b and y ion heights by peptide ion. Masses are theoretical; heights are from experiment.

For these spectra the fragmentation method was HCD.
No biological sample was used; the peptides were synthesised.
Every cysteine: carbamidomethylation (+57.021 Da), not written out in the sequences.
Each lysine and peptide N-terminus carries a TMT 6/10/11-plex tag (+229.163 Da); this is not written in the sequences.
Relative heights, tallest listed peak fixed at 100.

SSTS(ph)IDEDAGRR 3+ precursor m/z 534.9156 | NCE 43
175.1190 71 y1
194.6244 5 y3++
230.1430 100 y4++
287.6564 15 y5++
317.2022 17 b1
331.2201 4 y2
352.1777 36 y6++
388.2415 5 y3
404.2343 20 b2
409.6912 7 y7++
459.2786 11 y4
466.2332 3 y8++
505.2820 5 b3
574.3056 13 y5
703.3482 4 y6
818.3751 3 y7

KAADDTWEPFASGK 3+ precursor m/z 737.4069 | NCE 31
376.2757 2 y1
418.2474 9 y6++
422.7683 5 b4++
433.2972 3 y2
480.2817 10 b5++
520.3292 7 y3
530.8056 4 b6++
591.3663 9 y4
623.8452 9 b7++
688.3665 32 b8++
736.8929 100 b9++
738.4348 4 y5
810.4271 3 b10++
835.4875 19 y6
845.9457 1 b11++
964.5301 3 y7
1246.6832 3 b7
1251.6571 2 y9
1375.7258 8 b8

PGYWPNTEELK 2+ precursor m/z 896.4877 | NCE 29
327.2230 2 b1
376.2757 47 y1
384.2444 20 b2
489.3598 30 y2
547.3077 76 b3
618.4024 19 y3
623.3375 3 y8++
733.3871 94 b4
747.4450 8 y4
830.4398 2 b5
848.4927 8 y5
944.4828 5 b6
962.5356 5 y6
1045.5304 3 b7
1059.5884 100 y7
1245.6677 23 y8
1303.6156 9 b9
1408.7310 3 y9
1416.6997 8 b10
1465.7524 2 y10

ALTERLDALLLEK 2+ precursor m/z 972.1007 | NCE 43
301.2073 59 b1
376.2757 100 y1
414.2914 47 b2
505.3183 36 y2
514.8005 16 b7++
515.3391 25 b3
606.8611 9 b9++
618.4024 28 y3
644.3817 28 b4
650.4135 9 y9++
663.4031 10 b10++
731.4865 18 y4
784.4665 11 b12++
800.4828 18 b5
844.5705 7 y5
913.5668 7 b6
915.6076 22 y6
1028.5938 70 b7
1030.6345 4 y7
1099.6309 6 b8
1143.7186 7 y8
1212.7150 5 b9
1325.7991 7 b10
1567.9257 5 b12

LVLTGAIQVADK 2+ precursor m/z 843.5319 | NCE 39
343.2543 89 b1
376.2757 100 y1
442.3227 75 b2
491.3027 18 y2
555.4067 39 b3
562.3398 28 y3
656.4544 18 b4
661.4082 15 y4
713.4759 16 b5
784.5130 28 b6
789.4668 14 y5
897.5970 15 b7
902.5508 8 y6
973.5880 4 y7
1025.6556 11 b8
1030.6094 12 y8
1124.7241 6 b9
1131.6571 13 y9
1195.7612 2 b10
1244.7412 11 y10
1310.7881 7 b11
1343.8096 7 y11

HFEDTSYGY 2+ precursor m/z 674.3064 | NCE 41
182.0812 36 y1
239.1026 18 y2
367.2291 100 b1
379.6872 38 b4++
430.2110 4 b5++
514.2975 37 b2
643.3401 32 b3
758.3671 68 b4
859.4147 13 b5
946.4468 8 b6

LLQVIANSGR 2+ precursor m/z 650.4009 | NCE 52
175.1190 57 y1
232.1404 17 y2
319.1725 15 y3
343.2543 100 b1
433.2154 7 y4
456.3383 63 b2
504.2525 10 y5
584.3969 85 b3
617.3365 7 y6
683.4653 23 b4
716.4050 5 y7
796.5494 3 b5
844.4636 3 y8
957.5476 3 y9

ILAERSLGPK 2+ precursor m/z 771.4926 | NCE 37
343.2543 100 b1
376.2757 42 y1
443.7872 48 y6++
450.2792 7 b6++
456.3383 59 b2
473.3285 63 y2
506.8213 5 b7++
508.3085 6 y7++
527.3754 31 b3
530.3500 86 y3
535.3320 10 b8++
543.8271 10 y8++
583.8584 8 b9++
600.3691 13 y9++
643.4340 28 y4
656.4180 33 b4
730.4661 48 y5
812.5192 29 b5
886.5671 28 y6
899.5512 12 b6
1012.6353 16 b7
1015.6097 9 y7
1069.6567 33 b8
1086.6469 25 y8
1199.7310 51 y9

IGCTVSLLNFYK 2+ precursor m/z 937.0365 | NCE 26
343.2543 97 b1
376.2757 100 y1
400.2757 24 b2
539.3391 63 y2
560.3064 32 b3
661.3541 35 b4
686.4075 44 y3
760.4225 85 b5
800.4504 73 y4
847.4545 42 b6
913.5345 60 y5
960.5386 61 b7
1073.6227 57 b8
1113.6505 89 y7
1187.6655 41 b9
1313.7666 25 y9
1473.7974 14 y10
1497.7974 48 b11
1530.8187 68 y11